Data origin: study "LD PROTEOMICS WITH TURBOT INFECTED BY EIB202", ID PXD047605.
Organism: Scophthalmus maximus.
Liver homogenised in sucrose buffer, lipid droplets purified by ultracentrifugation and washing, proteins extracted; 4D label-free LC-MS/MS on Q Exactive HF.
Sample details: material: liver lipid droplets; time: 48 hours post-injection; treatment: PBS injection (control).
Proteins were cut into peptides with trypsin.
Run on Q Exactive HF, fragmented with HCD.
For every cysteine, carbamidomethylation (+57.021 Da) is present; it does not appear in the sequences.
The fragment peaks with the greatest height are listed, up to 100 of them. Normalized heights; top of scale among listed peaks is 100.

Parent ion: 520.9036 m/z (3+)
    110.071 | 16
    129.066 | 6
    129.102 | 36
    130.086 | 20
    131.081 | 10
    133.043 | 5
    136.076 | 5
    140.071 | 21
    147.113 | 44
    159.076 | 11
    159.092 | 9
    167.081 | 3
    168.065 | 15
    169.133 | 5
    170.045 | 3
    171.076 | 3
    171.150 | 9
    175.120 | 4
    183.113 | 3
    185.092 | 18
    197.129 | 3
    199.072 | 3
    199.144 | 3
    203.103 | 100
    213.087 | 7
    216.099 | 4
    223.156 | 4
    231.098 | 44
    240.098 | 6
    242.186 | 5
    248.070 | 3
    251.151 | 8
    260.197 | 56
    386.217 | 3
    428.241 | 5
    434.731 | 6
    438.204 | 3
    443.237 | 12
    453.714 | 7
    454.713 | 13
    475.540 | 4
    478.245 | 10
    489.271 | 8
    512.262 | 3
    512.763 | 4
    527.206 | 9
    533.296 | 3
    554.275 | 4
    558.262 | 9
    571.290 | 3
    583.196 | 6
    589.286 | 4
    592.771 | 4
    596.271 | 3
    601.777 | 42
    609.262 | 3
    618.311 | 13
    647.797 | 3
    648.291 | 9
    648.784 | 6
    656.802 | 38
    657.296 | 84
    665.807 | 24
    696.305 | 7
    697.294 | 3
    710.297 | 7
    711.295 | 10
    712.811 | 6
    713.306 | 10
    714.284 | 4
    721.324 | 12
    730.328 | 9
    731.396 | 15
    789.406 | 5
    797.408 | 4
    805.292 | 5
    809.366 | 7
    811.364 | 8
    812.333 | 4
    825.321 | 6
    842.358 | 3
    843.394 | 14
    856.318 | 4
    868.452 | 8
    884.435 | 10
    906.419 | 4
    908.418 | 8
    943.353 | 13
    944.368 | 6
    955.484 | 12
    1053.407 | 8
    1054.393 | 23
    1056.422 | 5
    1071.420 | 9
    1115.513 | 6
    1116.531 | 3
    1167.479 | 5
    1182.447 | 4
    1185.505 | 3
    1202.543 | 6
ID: TEQSCSHLENDLK (confidence 99%)
PTMs: only the fixed ones
Precursor error: +0.2 ppm
Intensity explained: 59%
Bond coverage: 11 of 12
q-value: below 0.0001
Order taken from the database: N10-D11
Fragment annotation: 147.113 is y1 +K, 260.197 is y2 +L, 489.271 is y4 +ND, 618.311 is y5 +E, 731.396 is y6 +L, 868.452 is y7 +H, 434.731 is y7++, 955.484 is y8 +S, 478.245 is y8++, 1115.513 is y9 +C, 558.262 is y9++, 1202.543 is y10 +S, 601.777 is y10++, 665.807 is y11++ +Q, 730.328 is y12++ +E, 231.098 is b2 +TE, 129.102 is y1-H2O, 130.086 is y1-NH3, 242.186 is y2-H2O, 592.771 is y10-H2O++, 656.802 is y11-H2O++, 657.296 is y11-NH3++, 721.324 is y12-H2O++, 213.087 is b2-H2O, 203.103 is a2, 216.099 is int QS, 223.156 is int HL-CO, 248.070 is int SC, 251.151 is int HL, 110.071 is immonium H, 133.043 is immonium C(cam)
Probable co-eluting peptide: SASTYVEASK (2+), giving 159.076 is b2, 533.296 is y5, 797.408 is y7, 809.366 is b8, 884.435 is y8